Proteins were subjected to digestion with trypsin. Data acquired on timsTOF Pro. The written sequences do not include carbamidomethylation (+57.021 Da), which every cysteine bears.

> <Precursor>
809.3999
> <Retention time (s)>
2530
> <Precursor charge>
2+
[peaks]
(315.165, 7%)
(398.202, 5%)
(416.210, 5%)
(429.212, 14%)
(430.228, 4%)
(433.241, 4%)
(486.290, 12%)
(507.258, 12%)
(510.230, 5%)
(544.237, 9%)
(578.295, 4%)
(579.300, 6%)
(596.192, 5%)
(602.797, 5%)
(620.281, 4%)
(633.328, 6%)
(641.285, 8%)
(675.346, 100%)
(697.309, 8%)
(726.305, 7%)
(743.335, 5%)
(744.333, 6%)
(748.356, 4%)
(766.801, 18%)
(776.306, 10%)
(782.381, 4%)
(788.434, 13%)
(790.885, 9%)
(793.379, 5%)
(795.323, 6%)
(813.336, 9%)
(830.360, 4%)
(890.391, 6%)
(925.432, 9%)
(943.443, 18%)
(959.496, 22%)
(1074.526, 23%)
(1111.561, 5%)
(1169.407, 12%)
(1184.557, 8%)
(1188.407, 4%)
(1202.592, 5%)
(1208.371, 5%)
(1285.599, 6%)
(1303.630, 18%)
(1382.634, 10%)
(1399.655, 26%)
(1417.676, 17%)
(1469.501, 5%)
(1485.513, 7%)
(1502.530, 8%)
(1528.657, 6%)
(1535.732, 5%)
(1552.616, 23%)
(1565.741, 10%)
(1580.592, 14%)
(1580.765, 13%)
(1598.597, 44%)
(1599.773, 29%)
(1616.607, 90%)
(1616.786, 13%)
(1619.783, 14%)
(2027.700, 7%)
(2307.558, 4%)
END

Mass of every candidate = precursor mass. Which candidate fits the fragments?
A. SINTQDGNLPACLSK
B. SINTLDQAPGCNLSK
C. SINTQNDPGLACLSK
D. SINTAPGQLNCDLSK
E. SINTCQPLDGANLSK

Selected: A, SINTQDGNLPACLSK. b and y ion matches: 13 for A, 5 for B, 8 for C, 5 for D and 5 for E.

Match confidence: 99%
Ions assigned: 315.17 (b3+), 398.20 (b4-H2O+), 416.21 (b4+), 507.26 (y4+), 578.30 (y5+), 641.29 (b6-H2O+), 675.35 (y6+), 788.43 (y7+), 813.34 (b8-NH3+), 830.36 (b8+), 925.43 (b9-H2O+), 943.44 (b9+), 959.50 (y9+), 1074.53 (y10+), 1184.56 (y11-H2O+), 1202.59 (y11+), 1285.60 (y12-H2O+), 1303.63 (y12+), 1399.66 (y13-H2O+), 1417.68 (y13+)